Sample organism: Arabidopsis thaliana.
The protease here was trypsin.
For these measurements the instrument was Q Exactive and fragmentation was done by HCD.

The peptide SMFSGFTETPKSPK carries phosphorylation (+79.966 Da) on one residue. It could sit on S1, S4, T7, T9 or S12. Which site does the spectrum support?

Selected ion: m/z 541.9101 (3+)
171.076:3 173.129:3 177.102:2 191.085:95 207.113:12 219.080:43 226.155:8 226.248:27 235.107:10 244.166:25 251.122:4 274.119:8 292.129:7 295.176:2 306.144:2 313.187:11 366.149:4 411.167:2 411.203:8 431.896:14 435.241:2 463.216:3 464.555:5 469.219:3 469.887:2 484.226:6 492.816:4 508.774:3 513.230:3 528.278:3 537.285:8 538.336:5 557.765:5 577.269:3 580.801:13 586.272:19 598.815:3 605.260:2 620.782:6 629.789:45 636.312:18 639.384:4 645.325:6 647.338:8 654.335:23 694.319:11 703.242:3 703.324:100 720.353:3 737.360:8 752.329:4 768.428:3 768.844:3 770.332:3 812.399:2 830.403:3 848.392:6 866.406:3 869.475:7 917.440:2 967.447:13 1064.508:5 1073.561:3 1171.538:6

The assignment to S12 agrees with y3 at 411.167 and y5 at 636.312, while the assignment to T9 does not. Placement on S12 fits y5 at 636.312, y6 at 737.360 and y7 at 866.406; placement on T7 does not. Take y10^2+ at 586.272, y5 at 636.312 and y8 at 967.447: this evidence fits S12 and not S4. Site = S12; peptide = SMFSGFTETPKS[Phospho]PK.

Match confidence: 99%
Peak labels: 191.09 a2, 207.11 int(FS-28), 219.08 b2, 226.16 y2-18, 235.11 int(FS), 244.17 y2, 274.12 int(FSG-18), 292.13 int(FSG), 306.14 int(GFT), 313.19 y3-98, 366.15 b3, 411.17 y3, 435.24 y8-98^2+, 469.22 y12^3+, 484.23 y8^2+, 508.77 y9-98^2+, 537.29 y10-98^2+, 538.34 y5-98, 557.77 y9^2+, 577.27 y10-18^2+, 580.80 y11-98^2+, 586.27 y10^2+, 620.78 y11-18^2+, 629.79 y11^2+, 636.31 y5, 639.38 y6-98, 654.34 y12-98^2+, 694.32 y12-18^2+, 703.32 y12^2+, 737.36 y6, 768.43 y7-98, 768.84 y13^2+, 848.39 y7-18, 866.41 y7, 869.48 y8-98, 967.45 y8, 1073.56 y10-98, 1171.54 y10